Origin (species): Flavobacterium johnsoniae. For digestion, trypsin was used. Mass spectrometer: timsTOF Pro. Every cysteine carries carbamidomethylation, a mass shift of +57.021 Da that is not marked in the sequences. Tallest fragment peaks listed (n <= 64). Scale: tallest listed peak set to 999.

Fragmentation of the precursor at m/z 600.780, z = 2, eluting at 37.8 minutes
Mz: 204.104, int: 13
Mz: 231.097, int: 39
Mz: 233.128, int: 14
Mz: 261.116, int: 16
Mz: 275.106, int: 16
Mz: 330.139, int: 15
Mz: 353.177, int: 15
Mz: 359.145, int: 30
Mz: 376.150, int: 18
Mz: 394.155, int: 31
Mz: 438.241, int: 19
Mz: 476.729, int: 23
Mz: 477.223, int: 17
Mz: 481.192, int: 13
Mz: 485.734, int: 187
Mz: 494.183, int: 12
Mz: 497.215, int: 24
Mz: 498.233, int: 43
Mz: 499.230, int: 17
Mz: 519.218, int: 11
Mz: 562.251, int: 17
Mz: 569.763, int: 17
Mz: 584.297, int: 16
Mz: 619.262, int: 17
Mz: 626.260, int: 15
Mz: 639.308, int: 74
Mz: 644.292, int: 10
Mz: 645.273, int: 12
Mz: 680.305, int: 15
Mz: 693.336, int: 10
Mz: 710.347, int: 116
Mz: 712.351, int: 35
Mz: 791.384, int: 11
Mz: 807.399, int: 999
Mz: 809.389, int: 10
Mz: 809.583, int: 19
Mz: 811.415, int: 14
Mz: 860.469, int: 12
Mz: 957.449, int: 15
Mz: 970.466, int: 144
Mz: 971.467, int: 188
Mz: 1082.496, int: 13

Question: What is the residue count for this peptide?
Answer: Its length is 11 residues.

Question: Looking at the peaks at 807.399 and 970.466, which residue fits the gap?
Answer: Gap: 163.067 | Match: tyrosine (Y) | Residue mass: 163.063

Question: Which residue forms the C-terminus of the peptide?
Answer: Lysine (K).

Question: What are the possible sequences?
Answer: TEYPAGSGQYK
Posterior probability: 0.99

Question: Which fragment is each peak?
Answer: b_2 = 231.097 | GSGQ internal = 330.139 | b_3-H2O = 376.150 | b_3 = 394.155 | y_9-H2O++ = 476.729 | y_9-NH3++ = 477.223 | y_9++ = 485.734 | PAGSGQ internal = 498.233 | b_5 = 562.251 | y_6 = 639.308 | y_7 = 710.347 | y_8 = 807.399 | y_9 = 970.466

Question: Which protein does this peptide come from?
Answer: RagB/SusD domain protein (Fjoh_0404, A5FMX2), residues 302 to 312.

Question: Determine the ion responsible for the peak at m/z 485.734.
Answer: The annotation at m/z 485.734 is y_9++, which stands for the last 9 residues (YPAGSGQYK), charge 2+.